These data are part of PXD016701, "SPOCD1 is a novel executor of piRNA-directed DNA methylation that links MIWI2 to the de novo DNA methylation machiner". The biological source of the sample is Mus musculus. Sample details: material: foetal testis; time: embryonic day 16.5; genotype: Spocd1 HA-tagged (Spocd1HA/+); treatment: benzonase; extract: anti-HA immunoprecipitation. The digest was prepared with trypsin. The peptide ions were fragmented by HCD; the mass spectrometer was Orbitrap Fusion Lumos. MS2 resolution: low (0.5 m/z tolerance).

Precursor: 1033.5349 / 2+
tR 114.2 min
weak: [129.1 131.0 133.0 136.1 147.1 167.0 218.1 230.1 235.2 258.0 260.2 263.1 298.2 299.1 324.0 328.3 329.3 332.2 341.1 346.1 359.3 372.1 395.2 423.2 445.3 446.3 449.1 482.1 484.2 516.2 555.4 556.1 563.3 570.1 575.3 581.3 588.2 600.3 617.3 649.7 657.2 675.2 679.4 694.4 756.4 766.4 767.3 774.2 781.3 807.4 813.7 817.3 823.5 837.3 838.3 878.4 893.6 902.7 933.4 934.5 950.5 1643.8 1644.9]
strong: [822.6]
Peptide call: VYC[Carbamidomethyl]PPEASVLLASYAVQAK (secure)
Chemical formula: C94H148N22O28S
Precursor error: -0.1 ppm
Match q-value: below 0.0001
From protein: Merlin (Nf2, P46662)
Protein's organism: Mus musculus
Peak labels: 129.1 is y1-H2O, 136.1 is imm Y, 147.1 is y1, 218.1 is y2, 235.2 is a2, 263.1 is b2, 346.1 is y3, 395.2 is a3, 423.2 is b3, 445.3 is y4, 516.2 is y5, 617.3 is b5, 679.4 is y6, 766.4 is y7, 767.3 is y7 isotope, 817.3 is b7, 822.6 is y16++, 837.3 is y8, 838.3 is y8 isotope, 933.4 is y9-NH3, 934.5 is y9-NH3 isotope, 950.5 is y9, 1643.8 is y16, 1644.9 is y16 isotope